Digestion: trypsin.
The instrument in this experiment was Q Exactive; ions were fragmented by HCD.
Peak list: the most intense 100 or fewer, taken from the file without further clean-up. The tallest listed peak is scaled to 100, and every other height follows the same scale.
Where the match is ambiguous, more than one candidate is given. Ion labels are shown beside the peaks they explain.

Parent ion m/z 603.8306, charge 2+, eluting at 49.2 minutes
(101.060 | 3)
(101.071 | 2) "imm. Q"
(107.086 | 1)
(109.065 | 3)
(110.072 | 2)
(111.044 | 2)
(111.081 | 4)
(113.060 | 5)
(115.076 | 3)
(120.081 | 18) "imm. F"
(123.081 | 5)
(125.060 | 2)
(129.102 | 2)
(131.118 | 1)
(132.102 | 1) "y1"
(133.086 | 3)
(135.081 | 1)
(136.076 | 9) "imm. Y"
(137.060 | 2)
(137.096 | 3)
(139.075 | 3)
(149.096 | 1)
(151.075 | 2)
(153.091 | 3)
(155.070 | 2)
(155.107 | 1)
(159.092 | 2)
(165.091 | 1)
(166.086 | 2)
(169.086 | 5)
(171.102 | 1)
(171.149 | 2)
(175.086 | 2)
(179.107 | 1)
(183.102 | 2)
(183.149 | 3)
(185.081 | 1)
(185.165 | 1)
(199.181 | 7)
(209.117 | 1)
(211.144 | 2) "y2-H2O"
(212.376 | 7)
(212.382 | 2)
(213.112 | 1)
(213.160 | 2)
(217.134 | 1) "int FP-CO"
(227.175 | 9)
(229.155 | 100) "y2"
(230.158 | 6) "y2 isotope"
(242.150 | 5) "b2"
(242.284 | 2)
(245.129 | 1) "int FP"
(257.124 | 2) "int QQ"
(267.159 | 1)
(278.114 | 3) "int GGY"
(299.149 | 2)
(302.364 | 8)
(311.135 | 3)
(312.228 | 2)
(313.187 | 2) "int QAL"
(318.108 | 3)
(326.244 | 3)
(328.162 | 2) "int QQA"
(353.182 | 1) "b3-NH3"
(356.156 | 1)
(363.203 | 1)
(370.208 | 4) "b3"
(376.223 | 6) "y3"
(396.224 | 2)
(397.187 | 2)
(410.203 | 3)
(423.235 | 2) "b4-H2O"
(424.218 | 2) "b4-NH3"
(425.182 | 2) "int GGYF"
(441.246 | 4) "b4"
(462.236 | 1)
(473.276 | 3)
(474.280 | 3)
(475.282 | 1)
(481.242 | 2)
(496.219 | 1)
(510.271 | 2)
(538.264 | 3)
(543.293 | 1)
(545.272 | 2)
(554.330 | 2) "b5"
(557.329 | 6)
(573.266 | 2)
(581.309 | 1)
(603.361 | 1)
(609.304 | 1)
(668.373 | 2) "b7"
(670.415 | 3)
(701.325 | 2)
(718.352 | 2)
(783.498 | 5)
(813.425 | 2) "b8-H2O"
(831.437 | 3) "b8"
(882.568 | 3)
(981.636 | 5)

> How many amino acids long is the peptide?
The peptide has 11 residues.

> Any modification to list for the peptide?
Nope.

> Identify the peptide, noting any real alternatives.
#1 IQQALGGYFPL - 99%

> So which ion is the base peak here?
m/z 229.155 is due to y2, that is, the last 2 residues (PL), charge 1+.